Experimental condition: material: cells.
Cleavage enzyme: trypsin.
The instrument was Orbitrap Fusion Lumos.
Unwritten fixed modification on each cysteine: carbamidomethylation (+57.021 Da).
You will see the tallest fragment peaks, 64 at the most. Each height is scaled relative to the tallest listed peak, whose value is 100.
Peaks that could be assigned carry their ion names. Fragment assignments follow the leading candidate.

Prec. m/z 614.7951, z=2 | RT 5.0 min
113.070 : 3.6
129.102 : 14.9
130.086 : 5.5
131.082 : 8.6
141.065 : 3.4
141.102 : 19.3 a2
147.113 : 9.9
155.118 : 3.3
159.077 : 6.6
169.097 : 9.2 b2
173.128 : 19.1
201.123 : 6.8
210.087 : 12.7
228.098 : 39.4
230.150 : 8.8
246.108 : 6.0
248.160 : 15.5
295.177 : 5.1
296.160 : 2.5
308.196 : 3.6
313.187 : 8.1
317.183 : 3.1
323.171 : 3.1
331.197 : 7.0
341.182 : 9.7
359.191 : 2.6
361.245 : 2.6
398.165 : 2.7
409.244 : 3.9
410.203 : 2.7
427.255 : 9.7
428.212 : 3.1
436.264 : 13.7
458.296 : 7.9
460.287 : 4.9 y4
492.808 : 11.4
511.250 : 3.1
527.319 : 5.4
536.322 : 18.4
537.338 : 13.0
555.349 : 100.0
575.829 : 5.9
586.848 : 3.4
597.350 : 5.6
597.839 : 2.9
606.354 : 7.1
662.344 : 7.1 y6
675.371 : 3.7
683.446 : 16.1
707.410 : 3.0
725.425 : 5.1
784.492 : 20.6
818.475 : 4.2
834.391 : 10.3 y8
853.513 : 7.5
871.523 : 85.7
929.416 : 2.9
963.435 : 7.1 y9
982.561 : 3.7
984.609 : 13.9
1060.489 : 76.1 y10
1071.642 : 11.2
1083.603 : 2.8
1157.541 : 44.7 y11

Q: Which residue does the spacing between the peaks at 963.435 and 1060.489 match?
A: The separation is 97.054, consistent with proline (P) at residue mass 97.053.

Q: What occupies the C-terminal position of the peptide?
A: Arginine, i.e. R.

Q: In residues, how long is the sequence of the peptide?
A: Peptide length = 12 residues.

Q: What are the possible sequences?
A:
1. APPEGDSDLATR	very strong, 98%

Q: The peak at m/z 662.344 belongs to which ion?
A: m/z: 662.344 | Ion: y6 | Description: the last 6 residues (SDLATR), charge 1+

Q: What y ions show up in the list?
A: y4, y6, y8, y9, y10 and y11.